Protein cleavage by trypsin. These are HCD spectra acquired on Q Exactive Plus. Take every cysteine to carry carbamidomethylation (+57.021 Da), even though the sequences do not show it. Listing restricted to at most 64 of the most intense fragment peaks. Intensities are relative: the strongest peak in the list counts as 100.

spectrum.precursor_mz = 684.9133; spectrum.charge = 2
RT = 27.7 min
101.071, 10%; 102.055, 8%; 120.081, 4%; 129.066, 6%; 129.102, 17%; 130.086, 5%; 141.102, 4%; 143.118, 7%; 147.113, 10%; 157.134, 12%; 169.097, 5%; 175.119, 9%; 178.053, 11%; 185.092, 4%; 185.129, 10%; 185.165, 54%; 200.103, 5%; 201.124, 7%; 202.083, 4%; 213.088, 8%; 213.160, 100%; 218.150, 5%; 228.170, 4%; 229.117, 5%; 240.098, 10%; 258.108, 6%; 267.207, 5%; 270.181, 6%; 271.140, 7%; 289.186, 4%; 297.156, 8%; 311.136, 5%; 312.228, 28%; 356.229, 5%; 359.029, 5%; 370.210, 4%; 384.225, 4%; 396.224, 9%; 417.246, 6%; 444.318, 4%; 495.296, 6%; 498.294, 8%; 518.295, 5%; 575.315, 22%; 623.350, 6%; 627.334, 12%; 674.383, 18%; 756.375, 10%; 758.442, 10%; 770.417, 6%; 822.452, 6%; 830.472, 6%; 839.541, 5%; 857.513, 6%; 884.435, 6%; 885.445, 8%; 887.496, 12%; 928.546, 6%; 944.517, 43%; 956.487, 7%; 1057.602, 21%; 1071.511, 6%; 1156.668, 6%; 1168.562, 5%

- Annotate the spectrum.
  147.113: y_1 +K; 218.150: y_2 +A; 289.186: y_3 +A; 417.246: y_4 +Q; 518.295: y_5 +T; 575.315: y_6 +G; 674.383: y_7 +V; 830.472: y_9 +GV; 887.496: y_10 +G; 944.517: y_11 +G; 1057.602: y_12 +L; 1156.668: y_13 +V; 213.160: b_2 +VL; 312.228: b_3 +V; 129.102: y_1-H2O; 130.086: y_1-NH3; 201.124: y_2-NH3; 185.165: a_2; 200.103: int. QA; 270.181: int. VLG; 271.140: int. QAA; 101.071: immonium Q

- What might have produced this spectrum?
  VLVLGGGVVGTQAAK
Chance of being right: 0.99

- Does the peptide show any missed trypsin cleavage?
  The peptide contains none.

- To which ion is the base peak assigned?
  Peak m/z 213.160 -> b_2: the first 2 residues (VL), charge 1+.